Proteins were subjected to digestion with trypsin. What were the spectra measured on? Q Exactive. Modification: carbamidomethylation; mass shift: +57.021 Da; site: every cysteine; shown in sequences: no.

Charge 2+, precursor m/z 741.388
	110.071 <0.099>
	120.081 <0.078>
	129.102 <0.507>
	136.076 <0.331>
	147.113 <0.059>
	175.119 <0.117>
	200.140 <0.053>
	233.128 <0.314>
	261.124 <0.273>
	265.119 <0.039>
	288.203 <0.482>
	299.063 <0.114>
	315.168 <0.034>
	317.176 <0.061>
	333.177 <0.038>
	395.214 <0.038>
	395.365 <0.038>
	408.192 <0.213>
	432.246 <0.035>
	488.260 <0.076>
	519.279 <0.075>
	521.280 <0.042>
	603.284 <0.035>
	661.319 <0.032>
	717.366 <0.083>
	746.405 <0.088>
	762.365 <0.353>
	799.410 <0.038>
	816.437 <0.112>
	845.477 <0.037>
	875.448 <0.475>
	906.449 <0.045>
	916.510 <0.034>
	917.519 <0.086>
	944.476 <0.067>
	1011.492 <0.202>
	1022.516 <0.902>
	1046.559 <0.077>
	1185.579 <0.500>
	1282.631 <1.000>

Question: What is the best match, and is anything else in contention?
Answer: AKPYFLTEEDIR [near certain, 99%]

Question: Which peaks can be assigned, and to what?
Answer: 120.081 = Imm-F, 136.076 = Imm-Y, 175.119 = y(1), 200.140 = b(2), 233.128 = int(PY-28), 261.124 = int(PY), 288.203 = y(2), 408.192 = int(PYF), 521.280 = int(PYFL), 661.319 = y(5), 762.365 = y(6), 875.448 = y(7), 1022.516 = y(8), 1185.579 = y(9), 1282.631 = y(10)
Probable second peptide in the scan: AAYEEAVNISVGEK/2 at m/z 740.37, with 147.113 = y(1), 333.177 = y(3), 432.246 = y(4), 519.279 = y(5), 746.405 = y(7), 845.477 = y(8), 916.510 = y(9)